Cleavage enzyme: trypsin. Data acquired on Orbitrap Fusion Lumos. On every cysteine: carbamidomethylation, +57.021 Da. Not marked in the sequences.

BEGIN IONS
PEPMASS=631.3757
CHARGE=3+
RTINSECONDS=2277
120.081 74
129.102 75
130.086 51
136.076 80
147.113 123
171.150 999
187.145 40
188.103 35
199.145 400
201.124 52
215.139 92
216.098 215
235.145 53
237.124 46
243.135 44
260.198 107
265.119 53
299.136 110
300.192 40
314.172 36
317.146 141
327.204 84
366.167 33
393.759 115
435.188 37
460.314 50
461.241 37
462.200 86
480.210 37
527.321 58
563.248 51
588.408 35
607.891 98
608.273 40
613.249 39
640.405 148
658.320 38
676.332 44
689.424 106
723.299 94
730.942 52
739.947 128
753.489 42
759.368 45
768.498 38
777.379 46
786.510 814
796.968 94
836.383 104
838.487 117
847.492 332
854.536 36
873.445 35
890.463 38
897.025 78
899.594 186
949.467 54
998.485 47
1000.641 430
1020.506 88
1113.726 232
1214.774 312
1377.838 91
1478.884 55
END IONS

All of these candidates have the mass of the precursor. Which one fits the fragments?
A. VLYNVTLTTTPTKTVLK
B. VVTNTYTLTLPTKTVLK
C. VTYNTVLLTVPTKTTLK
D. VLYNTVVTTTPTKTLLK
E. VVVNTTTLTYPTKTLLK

B, i.e. VVTNTYTLTLPTKTVLK.

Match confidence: 0.99
Ion assignments:
171.150	a2
786.510	y7
1000.641	y9
199.145	b2
847.492	y15++
1214.774	y11
1113.726	y10
216.098	internal TN
899.594	y8
640.405	internal PTKTVL
317.146	internal TNT
739.947	y13++
147.113	y1
838.487	y15-H2O++
393.759	y7++
299.136	internal TNT-H2O
260.198	y2
689.424	y12++
607.891	y11++
796.968	y14++
215.139	internal TL
1377.838	y12
327.204	internal PTK
136.076	imm Y
897.025	y16++
129.102	y1-H2O
527.321	internal PTKTV
1478.884	y13
265.119	internal TY
730.942	y13-H2O++
201.124	internal VT
130.086	y1-NH3
460.314	y4
237.124	internal TY-CO
187.145	internal TL-CO
300.192	b3
768.498	y7-H2O
480.210	internal TNTY
588.408	y5
188.103	internal TN-CO
366.167	internal TYT
Another precursor seems to contribute: EIALLDATECK/2 at m/z 631.82, with b2 243.135, b3 314.172, y5 608.273, y6 723.299, y7 836.383, y8 949.467, y9 1020.506